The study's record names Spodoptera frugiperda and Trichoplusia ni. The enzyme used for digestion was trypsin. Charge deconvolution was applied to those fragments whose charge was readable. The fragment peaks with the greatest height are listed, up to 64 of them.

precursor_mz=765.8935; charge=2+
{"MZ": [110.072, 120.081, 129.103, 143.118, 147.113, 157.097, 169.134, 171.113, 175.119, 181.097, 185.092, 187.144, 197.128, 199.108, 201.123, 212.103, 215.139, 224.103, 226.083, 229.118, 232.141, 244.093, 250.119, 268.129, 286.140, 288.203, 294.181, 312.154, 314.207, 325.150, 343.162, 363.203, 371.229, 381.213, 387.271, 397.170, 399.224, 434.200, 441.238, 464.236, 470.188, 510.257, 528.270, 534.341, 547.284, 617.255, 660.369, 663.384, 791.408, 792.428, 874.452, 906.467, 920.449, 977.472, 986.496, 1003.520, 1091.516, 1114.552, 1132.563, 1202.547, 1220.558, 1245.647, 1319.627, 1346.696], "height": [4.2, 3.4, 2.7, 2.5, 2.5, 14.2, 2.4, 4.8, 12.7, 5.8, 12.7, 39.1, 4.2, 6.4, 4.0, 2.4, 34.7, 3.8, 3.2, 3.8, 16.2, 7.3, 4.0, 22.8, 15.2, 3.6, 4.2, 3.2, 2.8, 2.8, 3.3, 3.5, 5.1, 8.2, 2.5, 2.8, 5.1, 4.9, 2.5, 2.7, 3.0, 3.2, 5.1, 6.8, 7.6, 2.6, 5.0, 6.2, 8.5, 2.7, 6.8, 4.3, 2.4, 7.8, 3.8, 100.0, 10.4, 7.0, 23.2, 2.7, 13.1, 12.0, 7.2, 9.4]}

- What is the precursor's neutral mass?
  Subtract 1.00728 from the m/z and multiply the result by 2: 1529.772 Da.

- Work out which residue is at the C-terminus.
  Arginine, written R.

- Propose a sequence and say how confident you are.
  SPTLEPNEEFVLR [99%]

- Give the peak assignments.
  120.081 immonium F
157.097 a2
171.113 internal-PT-CO
175.119 y1
181.097 internal-PT-H2O
185.092 b2
187.144 internal-TL-CO
197.128 internal-TL-H2O
199.108 internal-PT
212.103 internal-PN
215.139 internal-TL
226.083 internal-NE-H2O
244.093 internal-NE
268.129 b3-H2O
286.140 b3
288.203 y2
371.229 a4
381.213 b4-H2O
387.271 y3
399.224 b4
470.188 internal-EPNE
510.257 b5-H2O
528.270 b5
534.341 y4
617.255 internal-PNEEF
663.384 y5
792.428 y6
906.467 y7
986.496 y8-NH3
1003.520 y8
1114.552 y9-H2O
1132.563 y9
1245.647 y10
1346.696 y11